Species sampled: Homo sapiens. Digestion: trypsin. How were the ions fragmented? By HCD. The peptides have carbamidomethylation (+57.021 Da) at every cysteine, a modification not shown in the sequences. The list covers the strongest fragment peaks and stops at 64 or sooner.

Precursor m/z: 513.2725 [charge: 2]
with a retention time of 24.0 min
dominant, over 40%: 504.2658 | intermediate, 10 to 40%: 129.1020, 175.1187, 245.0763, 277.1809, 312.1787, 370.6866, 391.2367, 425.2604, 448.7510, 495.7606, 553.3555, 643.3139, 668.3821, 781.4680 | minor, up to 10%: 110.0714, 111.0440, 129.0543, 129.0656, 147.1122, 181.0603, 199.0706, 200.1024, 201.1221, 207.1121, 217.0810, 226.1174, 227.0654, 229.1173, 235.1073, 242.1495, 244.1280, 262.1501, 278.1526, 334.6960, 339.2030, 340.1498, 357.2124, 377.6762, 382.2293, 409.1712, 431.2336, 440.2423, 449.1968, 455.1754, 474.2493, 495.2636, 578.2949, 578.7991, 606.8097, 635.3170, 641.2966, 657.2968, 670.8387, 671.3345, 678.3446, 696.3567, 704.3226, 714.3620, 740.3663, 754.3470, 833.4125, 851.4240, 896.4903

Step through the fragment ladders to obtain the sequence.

Neutral mass 1024.530 Da (precursor m/z 513.2725, 2+).

We read the y series from the C-terminus, starting from water plus a proton (19.018):
y1 175.1187: +156.1009 = R
y2 312.1787: +137.0600 = H
y3 425.2604: +113.0817 = L/I
y4 553.3555: +128.0951 = K
y5 668.3821: +115.0266 = D
y6 781.4680: +113.0859 = L/I
y7 896.4903: +115.0223 = D
MH+ - last y ion: 129.05 = E

b ladder, starting at 1.007 for a proton, read from the N-terminus:
b2 245.0763: +244.0690 = possibly D + E, or M(+15.99) + P (order not shown)
b ion 714.3620: +469.2857 = a stretch that the mass alone does not identify
b ion 851.4240: +137.0620 = H
Delta mass, final b ion to full peptide (MH+ minus water): 156.10 = R

The matching sequence is EDLDKLHR, which has a calculated mass of 1024.530 Da. The masses do not tell L from I, so that choice is not read from the ladders.

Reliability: almost certain, 99%
Assigned peaks: 504.2658 is prec-H2O^2+ | 391.2367 is y6^2+ | 425.2604 is y3 | 175.1187 is y1 | 668.3821 is y5 | 553.3555 is y4 | 312.1787 is y2 | 245.0763 is b2 | 448.7510 is y7^2+ | 277.1809 is y4^2+ | 781.4680 is y6 | 227.0654 is b2-H2O | 696.3567 is b6-H2O | 334.6960 is y5^2+ | 244.1280 is int. DK | 833.4125 is b7-H2O | 340.1498 is b3-H2O | 851.4240 is b7 | 110.0714 is Imm-H | 382.2293 is y6-H2O^2+ | 455.1754 is b4-H2O | 201.1221 is int. DL-CO | 229.1173 is int. DL | 714.3620 is b6 | 217.0810 is a2 | 896.4903 is y7 | 440.2423 is y7-NH3^2+ | 357.2124 is int. LDK